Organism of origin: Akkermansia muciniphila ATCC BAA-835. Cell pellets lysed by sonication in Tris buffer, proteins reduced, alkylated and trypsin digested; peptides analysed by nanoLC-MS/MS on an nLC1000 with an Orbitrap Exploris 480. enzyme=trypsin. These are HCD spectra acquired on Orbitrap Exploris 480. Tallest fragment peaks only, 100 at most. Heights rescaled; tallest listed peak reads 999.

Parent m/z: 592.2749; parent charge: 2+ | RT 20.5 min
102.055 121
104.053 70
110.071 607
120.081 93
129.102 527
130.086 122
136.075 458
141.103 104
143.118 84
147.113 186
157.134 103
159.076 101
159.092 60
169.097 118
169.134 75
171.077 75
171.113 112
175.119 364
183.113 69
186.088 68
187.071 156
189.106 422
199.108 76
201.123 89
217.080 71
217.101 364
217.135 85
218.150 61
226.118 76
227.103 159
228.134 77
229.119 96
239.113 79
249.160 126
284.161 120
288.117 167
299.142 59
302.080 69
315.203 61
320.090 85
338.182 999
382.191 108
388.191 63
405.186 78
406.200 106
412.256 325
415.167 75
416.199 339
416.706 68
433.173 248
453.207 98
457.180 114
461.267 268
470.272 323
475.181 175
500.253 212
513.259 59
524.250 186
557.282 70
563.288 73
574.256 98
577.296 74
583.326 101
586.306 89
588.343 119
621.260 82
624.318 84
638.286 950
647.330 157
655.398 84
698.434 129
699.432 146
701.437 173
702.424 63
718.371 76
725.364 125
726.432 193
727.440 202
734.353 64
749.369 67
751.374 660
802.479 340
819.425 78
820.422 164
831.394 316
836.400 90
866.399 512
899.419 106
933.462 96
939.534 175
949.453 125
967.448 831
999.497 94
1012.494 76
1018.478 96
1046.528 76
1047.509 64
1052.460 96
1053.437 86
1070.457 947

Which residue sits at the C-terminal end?
Arginine (R)

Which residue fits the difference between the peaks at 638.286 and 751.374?
Difference 113.088, in line with leucine or isoleucine (L/I) (residue mass 113.084).

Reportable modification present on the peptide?
Nope.

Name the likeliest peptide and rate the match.
1. ICTDINADYR [almost certain]

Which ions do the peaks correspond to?
immonium Y at 136.075, int(AD-CO) at 159.076, y1 at 175.119, int(NA) at 186.088, int(AD) at 187.071, a2 at 189.106, int(DI-CO) at 201.123, int(TD) at 217.080, b2 at 217.101, int(IN) at 228.134, int(DI) at 229.119, int(CTD-H2O) at 302.080, int(CTD) at 320.090, y2 at 338.182, b4-H2O at 415.167, b4 at 433.173, y3 at 453.207, y4 at 524.250, y5-NH3 at 621.260, y5 at 638.286, y6-NH3 at 734.353, y6 at 751.374, y7 at 866.399, y8 at 967.448, y9-H2O at 1052.460, y9-NH3 at 1053.437, y9 at 1070.457